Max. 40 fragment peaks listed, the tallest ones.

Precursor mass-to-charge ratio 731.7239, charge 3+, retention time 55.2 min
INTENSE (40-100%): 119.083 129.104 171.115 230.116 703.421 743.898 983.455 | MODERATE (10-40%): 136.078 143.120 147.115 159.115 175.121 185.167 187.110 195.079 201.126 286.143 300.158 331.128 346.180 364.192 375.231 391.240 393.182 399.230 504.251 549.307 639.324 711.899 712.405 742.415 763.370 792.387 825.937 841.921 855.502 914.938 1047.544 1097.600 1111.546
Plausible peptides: {"KVSGADIALANGLGYDSWLDK": 0.90}
Monoisotopic mass: 2192.1113 Da
Bonds covered: 7 of 20
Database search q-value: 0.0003
Labelled peaks: y1-H2O at 129.10, Y immonium at 136.08, y1 at 147.12, internal ADI at 300.16, internal SGAD at 331.13, y3 at 375.23, b12^2+ at 549.31, b8 at 742.42, y6 at 763.37, b9 at 855.50, y8 at 983.46, b12 at 1097.60

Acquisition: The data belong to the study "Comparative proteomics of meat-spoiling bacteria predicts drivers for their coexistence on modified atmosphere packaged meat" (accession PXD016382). Sample conditions: material: bacterial cells; medium: meat simulation medium; time: exponential growth phase. The peptides result from digestion with trypsin. Which instrument and fragmentation? Q Exactive HF-X and HCD.